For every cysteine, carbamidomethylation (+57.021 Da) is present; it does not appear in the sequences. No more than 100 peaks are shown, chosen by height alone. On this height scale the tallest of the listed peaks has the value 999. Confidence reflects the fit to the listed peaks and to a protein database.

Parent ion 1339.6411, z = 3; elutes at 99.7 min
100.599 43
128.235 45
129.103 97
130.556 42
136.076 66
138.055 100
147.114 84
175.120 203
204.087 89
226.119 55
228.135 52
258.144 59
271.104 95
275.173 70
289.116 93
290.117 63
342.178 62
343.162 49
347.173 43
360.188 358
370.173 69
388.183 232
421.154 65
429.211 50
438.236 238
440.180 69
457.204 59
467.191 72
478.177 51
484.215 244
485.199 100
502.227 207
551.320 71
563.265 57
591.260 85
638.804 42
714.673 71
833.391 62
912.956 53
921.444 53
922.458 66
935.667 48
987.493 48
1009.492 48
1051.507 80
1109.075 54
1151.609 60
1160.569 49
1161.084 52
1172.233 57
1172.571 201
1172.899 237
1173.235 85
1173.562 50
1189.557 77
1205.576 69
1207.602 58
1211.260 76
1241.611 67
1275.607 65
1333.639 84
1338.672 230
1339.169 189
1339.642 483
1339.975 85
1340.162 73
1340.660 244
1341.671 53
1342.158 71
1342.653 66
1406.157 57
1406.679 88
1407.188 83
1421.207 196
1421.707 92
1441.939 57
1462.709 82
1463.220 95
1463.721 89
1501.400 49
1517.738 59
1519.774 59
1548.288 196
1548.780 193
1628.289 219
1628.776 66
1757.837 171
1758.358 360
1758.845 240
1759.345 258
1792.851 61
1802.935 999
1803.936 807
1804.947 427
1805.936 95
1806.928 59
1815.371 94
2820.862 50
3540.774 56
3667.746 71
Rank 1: SGSGVNPYCGLIEEAYGLDKIEFLQ(deam)SHENQEIYQK - 55% or SGSGVNPYCGLIEEAYGLDKIEFLQSHENQEIYQK isolated at M+1 - 35%
Taxon: Homo sapiens
Assignments (top candidate): y(1)-H2O at 129.103; imm(Y) at 136.076; y(1) at 147.114; y(2)-NH3 at 258.144; b(4)-H2O at 271.104; y(2) at 275.173; b(4) at 289.116; a(5) at 360.188; b(5)-H2O at 370.173; b(5) at 388.183; int PYC at 421.154; y(3) at 438.236; int PYCG at 478.177; b(6)-H2O at 484.215; b(6)-NH3 at 485.199; b(6) at 502.227; y(4) at 551.320; int PYCGL at 591.260; y(7) at 922.458; y(16)-NH3++ at 1009.492; y(8) at 1051.507; y(19)++ at 1160.569; b(12) at 1205.576; b(23)-H2O++ at 1241.611; y(10) at 1275.607; prec-H2O+++ at 1333.639; prec+++ at 1339.642; prec+++ isotope at 1339.975; b(26)-H2O++ at 1406.157; y(23)++ at 1406.679; y(23)++ isotope at 1407.188; y(12) at 1517.738; y(25)++ at 1519.774; y(26)++ at 1548.288; y(26)++ isotope at 1548.780; y(27)++ at 1628.289; y(30)++ at 1815.371

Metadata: The biological material was derived from Homo sapiens. Sample details: material: bladder tissue; method: LC-MS/MS, Q Exactive HF. Proteins were subjected to digestion with trypsin. Ions fragmented via HCD.